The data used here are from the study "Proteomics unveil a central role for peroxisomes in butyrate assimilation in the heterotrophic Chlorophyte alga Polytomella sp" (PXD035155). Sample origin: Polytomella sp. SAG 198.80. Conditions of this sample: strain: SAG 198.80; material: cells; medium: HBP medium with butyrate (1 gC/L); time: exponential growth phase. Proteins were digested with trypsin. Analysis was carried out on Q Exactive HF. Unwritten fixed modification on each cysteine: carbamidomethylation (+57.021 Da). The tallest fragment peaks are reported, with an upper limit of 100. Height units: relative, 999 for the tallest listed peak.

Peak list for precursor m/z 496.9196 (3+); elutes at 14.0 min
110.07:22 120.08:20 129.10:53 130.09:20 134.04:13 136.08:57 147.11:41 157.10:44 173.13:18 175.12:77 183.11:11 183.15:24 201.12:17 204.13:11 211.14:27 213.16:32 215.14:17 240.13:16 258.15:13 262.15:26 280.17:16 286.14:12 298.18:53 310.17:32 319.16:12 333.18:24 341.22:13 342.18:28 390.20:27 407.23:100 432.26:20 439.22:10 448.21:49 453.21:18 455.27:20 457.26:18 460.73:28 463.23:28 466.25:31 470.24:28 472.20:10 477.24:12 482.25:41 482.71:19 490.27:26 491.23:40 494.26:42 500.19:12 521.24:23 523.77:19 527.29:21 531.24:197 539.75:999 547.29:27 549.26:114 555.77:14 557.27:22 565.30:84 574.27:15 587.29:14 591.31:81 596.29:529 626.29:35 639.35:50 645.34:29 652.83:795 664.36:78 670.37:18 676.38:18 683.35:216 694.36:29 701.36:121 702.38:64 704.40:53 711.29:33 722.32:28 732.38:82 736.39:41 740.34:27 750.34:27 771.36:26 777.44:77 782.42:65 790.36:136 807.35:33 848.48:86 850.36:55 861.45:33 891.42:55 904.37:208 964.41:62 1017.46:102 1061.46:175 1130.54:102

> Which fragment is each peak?
- y1, 175.12
- y3, 453.21
- y5, 711.29
- y7^2, 491.23
- y8^2, 539.75
- y9^2, 596.29
- y10^2, 652.83
- y11^2, 701.36
- b3, 298.18
- y6-NH3, 850.36
- y7-NH3, 964.41
- y7-NH3^2, 482.71
- y8-NH3, 1061.46
- y8-NH3^2, 531.24
- y9-H2O^2, 587.29
- b3-H2O, 280.17
- a2, 157.10
- internal-PL-CO, 183.15
- internal-PL, 211.14
- internal-PNREE, 626.29
- imm Y, 136.08

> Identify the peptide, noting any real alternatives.
SPLIPNREEYDR
Chance of being right: 0.99

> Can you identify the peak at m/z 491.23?
m/z 491.23 is identified as y7^2, representing the last 7 residues (NREEYDR), charge 2+.

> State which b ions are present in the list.
b3.

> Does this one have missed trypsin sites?
1 found, after R7.